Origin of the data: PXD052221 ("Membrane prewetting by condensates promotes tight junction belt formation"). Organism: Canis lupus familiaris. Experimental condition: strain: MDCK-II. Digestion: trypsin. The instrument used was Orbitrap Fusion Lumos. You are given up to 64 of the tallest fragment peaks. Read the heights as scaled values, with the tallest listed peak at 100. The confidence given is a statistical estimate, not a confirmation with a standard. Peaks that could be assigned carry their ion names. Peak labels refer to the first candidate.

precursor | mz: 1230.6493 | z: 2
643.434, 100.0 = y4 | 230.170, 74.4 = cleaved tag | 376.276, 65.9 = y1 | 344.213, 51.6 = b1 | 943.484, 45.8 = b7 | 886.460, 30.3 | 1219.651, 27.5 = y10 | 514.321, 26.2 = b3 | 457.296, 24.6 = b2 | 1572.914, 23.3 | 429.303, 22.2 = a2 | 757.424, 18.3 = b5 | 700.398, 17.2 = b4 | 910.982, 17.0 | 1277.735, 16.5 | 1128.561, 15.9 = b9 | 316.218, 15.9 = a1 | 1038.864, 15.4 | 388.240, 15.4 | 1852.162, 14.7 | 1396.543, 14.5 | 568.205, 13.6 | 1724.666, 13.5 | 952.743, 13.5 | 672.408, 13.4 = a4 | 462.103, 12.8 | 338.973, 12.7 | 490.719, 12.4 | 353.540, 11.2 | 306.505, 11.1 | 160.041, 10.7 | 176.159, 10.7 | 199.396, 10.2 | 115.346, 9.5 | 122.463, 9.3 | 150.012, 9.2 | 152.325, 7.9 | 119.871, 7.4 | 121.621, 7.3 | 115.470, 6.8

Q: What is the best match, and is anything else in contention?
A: [TMT6plex]-NIGWGADQGIGGFGEEPGIK[TMT6plex]
Estimated confidence: very high

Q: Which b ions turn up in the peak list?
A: b1, b2, b3, b4, b5, b7 and b9.